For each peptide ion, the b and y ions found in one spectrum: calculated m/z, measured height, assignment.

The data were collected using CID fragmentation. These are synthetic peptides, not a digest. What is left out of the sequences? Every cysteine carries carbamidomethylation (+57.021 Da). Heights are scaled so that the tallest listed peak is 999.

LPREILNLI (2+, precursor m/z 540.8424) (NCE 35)
<peaks>
(475.295,999) (b8++)
(418.753,589) (b7++)
(836.499,569) (b7)
(722.456,240) (b6)
(609.372,160) (b5)
(949.583,160) (b8)
(245.186,140) (y2)
(484.300,60) (y8++)
(496.288,60) (b4)
(359.229,50) (y3)
(472.313,40) (y4)
(367.245,30) (b3)
(967.594,20) (y8)
</peaks>

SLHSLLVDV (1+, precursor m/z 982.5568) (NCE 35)
<peaks>
(750.451,999) (b7)
(865.478,999) (b8)
(651.382,549) (b6)
(538.298,160) (b5)
(782.441,140) (y7)
(338.182,40) (b3)
(425.214,30) (b4)
(895.525,20) (y8)
(645.382,10) (y6)
</peaks>

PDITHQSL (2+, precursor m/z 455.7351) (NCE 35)
<peaks>
(390.188,999) (b7++)
(347.193,779) (y3)
(213.087,500) (b2)
(698.383,480) (y6)
(564.278,420) (b5)
(585.299,330) (y5)
(692.336,330) (b6)
(813.410,280) (y7)
(219.134,230) (y2)
(484.251,210) (y4)
(326.171,170) (b3)
(427.219,110) (b4)
(779.368,110) (b7)
(242.629,40) (y4++)
(282.642,40) (b5++)
(132.102,30) (y1)
(349.695,10) (y6++)
</peaks>

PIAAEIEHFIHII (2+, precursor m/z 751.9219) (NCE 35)
<peaks>
(629.833,999) (b11++)
(686.375,350) (b12++)
(1121.599,240) (b10)
(724.388,140) (b7)
(646.854,110) (y11++)
(382.245,60) (y3)
(511.295,60) (y8++)
(353.218,50) (b4)
(642.397,50) (y5)
(779.456,50) (y6)
(908.499,50) (y7)
(482.261,40) (b5)
(861.446,40) (b8)
(1008.515,40) (b9)
(1021.583,40) (y8)
(1258.658,40) (b11)
(495.329,30) (y4)
(595.345,30) (b6)
(611.335,30) (y10++)
(703.396,30) (y12++)
(1292.700,30) (y11)
(454.753,20) (y7++)
(504.761,20) (b9++)
(561.303,20) (b10++)
(575.816,20) (y9++)
(1150.625,20) (y9)
(1221.663,20) (y10)
(282.181,10) (b3)
</peaks>

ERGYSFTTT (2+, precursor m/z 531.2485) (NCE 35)
<peaks>
(841.384,999) (b7)
(471.719,961) (b8++)
(942.432,622) (b8)
(740.336,452) (b6)
(221.113,320) (y2)
(286.151,132) (b2)
(322.161,132) (y3)
(469.229,132) (y4)
(506.236,132) (b4)
(593.268,113) (b5)
(556.261,75) (y5)
(421.196,57) (b7++)
(776.346,38) (y7)
(343.172,19) (b3)
</peaks>

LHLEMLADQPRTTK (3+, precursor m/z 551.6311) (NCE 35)
<peaks>
(701.872,999) (y12++)
(703.366,260) (b12++)
(251.150,210) (b2)
(645.330,200) (y11++)
(364.234,70) (b3)
(580.808,70) (y10++)
(602.362,70) (y5)
(730.421,70) (y6)
(365.714,60) (y6++)
(923.466,40) (b8)
(458.746,30) (y8++)
(515.288,30) (y9++)
(624.317,30) (b5)
(737.401,30) (b6)
(770.401,30) (y13++)
(493.277,20) (b4)
(753.890,20) (b13++)
(808.439,20) (b7)
(845.448,20) (y7)
(916.485,20) (y8)
</peaks>

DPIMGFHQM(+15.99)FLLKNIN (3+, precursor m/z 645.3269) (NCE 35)
<peaks>
(804.905,999) (y13++)
(739.385,589) (y12++)
(901.460,480) (b15++)
(601.367,460) (y5)
(861.519,460) (y7)
(667.307,260) (b11++)
(714.451,200) (y6)
(637.340,180) (y10++)
(723.849,180) (b12++)
(326.171,160) (b3)
(537.231,160) (b9++)
(610.765,160) (b10++)
(488.283,120) (y4)
(844.918,120) (b14++)
(457.212,90) (b4)
(514.233,90) (b5)
(568.810,80) (y9++)
(798.360,80) (b7)
(787.897,70) (b13++)
(710.874,60) (y11++)
(244.645,50) (y4++)
(213.087,30) (b2)
(357.729,30) (y6++)
(360.188,30) (y3)
(661.301,30) (b6)
(1073.454,30) (b9)
(246.145,20) (y2)
(431.263,20) (y7++)
(463.713,20) (b8++)
(504.781,20) (y8++)
(926.419,20) (b8)
(1008.555,20) (y8)
(1220.523,20) (b10)
(1446.691,20) (b12)
(399.684,10) (b7++)
(909.973,10) (y15++)
</peaks>

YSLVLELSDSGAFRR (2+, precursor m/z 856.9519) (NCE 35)
<peaks>
(693.379,999) (y6)
(1020.525,140) (b9)
(675.362,100) (y12++)
(818.466,100) (b7)
(1538.785,70) (b14)
(504.765,60) (y9++)
(705.382,60) (b6)
(1008.522,50) (y9)
(775.420,40) (y14++)
(808.406,40) (y7)
(364.187,30) (b3)
(463.255,30) (b4)
(895.438,30) (y8)
(576.339,20) (b5)
(606.347,20) (y5)
(625.828,20) (y11++)
(731.904,20) (y13++)
(905.498,20) (b8)
(1137.565,20) (y10)
(1235.615,20) (b12)
(1250.649,20) (y11)
(478.288,10) (y3)
(569.286,10) (y10++)
(769.896,10) (b14++)
</peaks>

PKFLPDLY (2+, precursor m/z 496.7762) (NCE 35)
<peaks>
(486.307,999) (b4)
(507.245,889) (y4)
(811.471,739) (b7)
(406.239,639) (b7++)
(182.081,320) (y1)
(698.387,290) (b6)
(295.165,240) (y2)
(349.697,180) (b6++)
(226.155,90) (b2)
(767.397,80) (y6)
(373.223,60) (b3)
(583.360,60) (b5)
(620.329,60) (y5)
(410.192,30) (y3)
(895.492,30) (y7)
</peaks>

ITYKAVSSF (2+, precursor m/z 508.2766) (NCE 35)
<peaks>
(401.211,999) (y7++)
(801.414,679) (y7)
(676.403,360) (b6)
(850.467,210) (b8)
(215.139,180) (b2)
(340.150,150) (y3)
(763.435,140) (b7)
(166.086,100) (y1)
(902.462,100) (y8)
(253.118,80) (y2)
(638.351,70) (y6)
(451.735,40) (y8++)
(425.737,30) (b8++)
(577.334,30) (b5)
(439.219,20) (y4)
</peaks>

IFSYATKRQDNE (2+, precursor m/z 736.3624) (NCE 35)
<peaks>
(606.286,999) (y10++)
(662.836,559) (b11++)
(605.814,488) (b10++)
(679.820,357) (y11++)
(661.290,262) (y5)
(890.433,226) (y7)
(961.470,202) (y8)
(1211.565,202) (y10)
(562.770,155) (y9++)
(683.340,131) (b6)
(789.385,107) (y6)
(967.536,71) (b8)
(1210.621,71) (b10)
(261.160,59) (b2)
(348.192,59) (b3)
(1124.533,59) (y9)
(262.103,48) (y2)
(481.239,48) (y8++)
(484.272,48) (b8++)
(582.292,48) (b5)
(505.189,36) (y4)
(548.301,36) (b9++)
(811.435,24) (b7)
(1095.595,24) (b9)
(406.221,12) (b7++)
(445.720,12) (y7++)
(511.255,12) (b4)
</peaks>

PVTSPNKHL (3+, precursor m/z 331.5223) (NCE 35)
<peaks>
(398.719,999) (y7++)
(448.253,969) (y8++)
(431.233,440) (b8++)
(304.679,290) (y5++)
(197.128,200) (b2)
(132.102,170) (y1)
(348.195,110) (y6++)
(385.208,110) (b4)
(608.352,110) (y5)
(269.161,80) (y2)
(298.176,50) (b3)
(397.256,50) (y3)
(511.299,50) (y4)
(724.399,30) (b7)
(199.132,20) (y3++)
(695.383,20) (y6)
(362.703,10) (b7++)
</peaks>

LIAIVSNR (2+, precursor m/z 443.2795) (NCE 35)
<peaks>
(659.383,999) (y6)
(475.262,500) (y4)
(227.175,360) (b2)
(376.194,230) (y3)
(411.297,230) (b4)
(588.346,210) (y5)
(298.213,200) (b3)
(510.365,140) (b5)
(289.162,50) (y2)
(330.195,30) (y6++)
(597.397,30) (b6)
(175.119,20) (y1)
(386.737,10) (y7++)
</peaks>